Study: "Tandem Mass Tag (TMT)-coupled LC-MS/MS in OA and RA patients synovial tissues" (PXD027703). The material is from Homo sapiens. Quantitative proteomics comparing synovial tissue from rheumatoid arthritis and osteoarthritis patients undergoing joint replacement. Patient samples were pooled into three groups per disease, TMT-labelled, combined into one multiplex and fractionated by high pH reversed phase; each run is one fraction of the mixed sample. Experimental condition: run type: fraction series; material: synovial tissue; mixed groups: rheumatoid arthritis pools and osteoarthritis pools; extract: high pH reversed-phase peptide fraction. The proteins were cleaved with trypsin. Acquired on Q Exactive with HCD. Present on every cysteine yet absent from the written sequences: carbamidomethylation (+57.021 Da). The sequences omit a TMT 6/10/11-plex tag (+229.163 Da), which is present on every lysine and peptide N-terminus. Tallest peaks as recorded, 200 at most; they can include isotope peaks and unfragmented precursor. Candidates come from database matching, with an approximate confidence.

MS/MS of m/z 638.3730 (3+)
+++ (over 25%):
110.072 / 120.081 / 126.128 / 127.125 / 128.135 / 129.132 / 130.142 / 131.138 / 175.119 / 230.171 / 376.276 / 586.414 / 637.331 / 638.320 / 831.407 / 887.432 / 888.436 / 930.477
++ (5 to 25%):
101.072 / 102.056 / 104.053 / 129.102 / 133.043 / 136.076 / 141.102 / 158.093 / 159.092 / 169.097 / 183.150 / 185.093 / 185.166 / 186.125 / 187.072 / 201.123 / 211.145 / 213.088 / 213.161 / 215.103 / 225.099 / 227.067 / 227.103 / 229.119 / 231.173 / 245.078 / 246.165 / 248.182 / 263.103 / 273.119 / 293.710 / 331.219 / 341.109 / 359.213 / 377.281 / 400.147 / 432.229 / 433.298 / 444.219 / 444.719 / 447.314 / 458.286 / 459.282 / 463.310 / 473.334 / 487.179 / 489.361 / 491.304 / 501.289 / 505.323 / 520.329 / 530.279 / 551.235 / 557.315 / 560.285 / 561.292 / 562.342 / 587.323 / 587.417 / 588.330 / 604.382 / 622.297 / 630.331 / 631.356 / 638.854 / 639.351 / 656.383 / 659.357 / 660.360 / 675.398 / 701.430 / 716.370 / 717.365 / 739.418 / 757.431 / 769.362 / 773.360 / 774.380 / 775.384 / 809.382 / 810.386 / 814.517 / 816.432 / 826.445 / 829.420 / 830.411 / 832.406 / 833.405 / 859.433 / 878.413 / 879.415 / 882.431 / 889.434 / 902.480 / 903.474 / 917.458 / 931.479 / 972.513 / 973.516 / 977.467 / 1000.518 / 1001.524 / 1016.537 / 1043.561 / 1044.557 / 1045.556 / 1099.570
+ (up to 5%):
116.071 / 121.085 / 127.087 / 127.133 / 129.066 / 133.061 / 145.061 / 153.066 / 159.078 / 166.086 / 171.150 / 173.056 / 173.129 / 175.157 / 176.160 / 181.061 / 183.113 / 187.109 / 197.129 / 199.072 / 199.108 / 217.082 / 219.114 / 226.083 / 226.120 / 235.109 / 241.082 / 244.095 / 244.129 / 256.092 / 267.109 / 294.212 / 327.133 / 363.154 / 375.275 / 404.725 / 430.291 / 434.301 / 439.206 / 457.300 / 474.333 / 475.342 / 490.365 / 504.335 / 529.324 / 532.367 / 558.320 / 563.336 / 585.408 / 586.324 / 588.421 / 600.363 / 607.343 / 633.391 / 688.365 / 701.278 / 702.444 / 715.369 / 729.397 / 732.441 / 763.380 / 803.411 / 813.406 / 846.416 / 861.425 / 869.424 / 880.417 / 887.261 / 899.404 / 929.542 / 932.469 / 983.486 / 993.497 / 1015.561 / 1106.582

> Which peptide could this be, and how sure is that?
#1 EVEENGIVLDPLK (firm, 99%)

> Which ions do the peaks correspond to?
| m/z | ion |
|---|---|
| 376.276 | y1 |
| 887.432 | b6 |
| 586.414 | y3 |
| 128.135 | reporter ion |
| 230.171 | intact tag |
| 126.128 | reporter ion |
| 131.138 | reporter ion |
| 129.132 | reporter ion |
| 127.125 | reporter ion |
| 130.142 | reporter ion |
| 888.436 | b6 M+1 |
| 489.361 | y2 |
| 102.056 | imm E |
| 587.417 | y3 M+1 |
| 1000.518 | b7 |
| 587.323 | b3 |
| 716.370 | b4 |
| 830.411 | b5 |
| 377.281 | y1 M+1 |
| 889.434 | b6 M+2 |
| 458.286 | b2 |
| 359.213 | b1 |
| 293.710 | y3++ |
| 231.173 | intact tag M+1 |
| 1001.524 | b7 M+1 |
| 331.219 | a1 |
| 588.330 | b3 M+1 |
| 859.433 | a6 |
| 457.300 | y6++ |
| 490.365 | y2 M+1 |
| 294.212 | y3++ M+1 |
| 869.424 | b6-H2O |
| 127.133 | reporter ion |
| 588.421 | y3 M+2 |
| 430.291 | a2 |
| 983.486 | b7-NH3 |

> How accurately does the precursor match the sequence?
m/z calculated: 638.3714. Resulting error: +2.5 ppm.

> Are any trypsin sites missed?
Missed sites: 0.